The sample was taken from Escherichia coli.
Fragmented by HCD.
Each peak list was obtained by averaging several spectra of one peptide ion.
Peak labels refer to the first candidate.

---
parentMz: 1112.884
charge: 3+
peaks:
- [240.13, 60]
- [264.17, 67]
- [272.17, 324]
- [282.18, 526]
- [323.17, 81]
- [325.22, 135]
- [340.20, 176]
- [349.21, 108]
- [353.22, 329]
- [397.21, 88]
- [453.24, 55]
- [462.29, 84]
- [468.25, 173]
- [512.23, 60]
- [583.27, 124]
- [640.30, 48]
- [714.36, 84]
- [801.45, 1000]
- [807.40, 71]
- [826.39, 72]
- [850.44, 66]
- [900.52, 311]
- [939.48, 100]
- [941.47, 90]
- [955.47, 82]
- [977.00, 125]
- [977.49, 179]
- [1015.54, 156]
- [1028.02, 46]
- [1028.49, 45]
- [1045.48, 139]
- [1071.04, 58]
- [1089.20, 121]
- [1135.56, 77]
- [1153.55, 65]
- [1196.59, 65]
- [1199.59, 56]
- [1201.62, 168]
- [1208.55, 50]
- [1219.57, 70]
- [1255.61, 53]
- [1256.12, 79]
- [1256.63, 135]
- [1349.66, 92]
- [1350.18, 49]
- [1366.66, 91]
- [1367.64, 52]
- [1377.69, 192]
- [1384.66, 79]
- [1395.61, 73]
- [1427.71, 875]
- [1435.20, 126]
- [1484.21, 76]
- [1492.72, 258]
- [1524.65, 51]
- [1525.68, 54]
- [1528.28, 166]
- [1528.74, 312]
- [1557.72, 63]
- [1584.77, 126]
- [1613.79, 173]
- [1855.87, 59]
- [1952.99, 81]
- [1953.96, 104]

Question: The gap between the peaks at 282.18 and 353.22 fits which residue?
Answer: Between the peaks lies a gap of 71.04, matching alanine (A), for which the residue mass is 71.04.

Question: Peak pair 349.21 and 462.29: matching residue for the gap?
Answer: The peaks are 113.08 apart, matching leucine or isoleucine (L/I) with residue mass 113.08.

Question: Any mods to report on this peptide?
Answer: Yep: deamidation on N5 and deamidation on N6.

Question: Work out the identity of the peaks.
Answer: 264.17 -> b3-H2O, 282.18 -> b3, 325.22 -> a4, 340.20 -> internal-PNK, 349.21 -> y3, 353.22 -> b4, 397.21 -> internal-PLAN[Deamidated], 453.24 -> internal-PGGQL, 462.29 -> y4, 468.25 -> b5, 512.23 -> internal-PLAN[Deamidated]N[Deamidated], 583.27 -> b6, 714.36 -> y13++, 801.45 -> y8, 807.40 -> y14++, 826.39 -> b9, 900.52 -> y9, 939.48 -> b10, 955.47 -> b18++, 977.00 -> y17++, 977.49 -> y17++ M+1, 1015.54 -> y10, 1071.04 -> y19++, 1089.20 -> y30+++, 1196.59 -> b12, 1199.59 -> y21++, 1201.62 -> y11, 1256.12 -> y22++, 1256.63 -> y22++ M+1, 1366.66 -> b14-H2O, 1367.64 -> b14-NH3, 1377.69 -> y25++, 1384.66 -> b14, 1427.71 -> y13, 1435.20 -> y26++, 1484.21 -> y27-NH3++, 1492.72 -> y27++, 1584.77 -> y29++, 1613.79 -> y14, 1952.99 -> y17

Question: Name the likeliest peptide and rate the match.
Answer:
#1 APLAN[Deamidated]N[Deamidated]GSVLEQSTPNKWPEWDVPGGQLTTK: 99%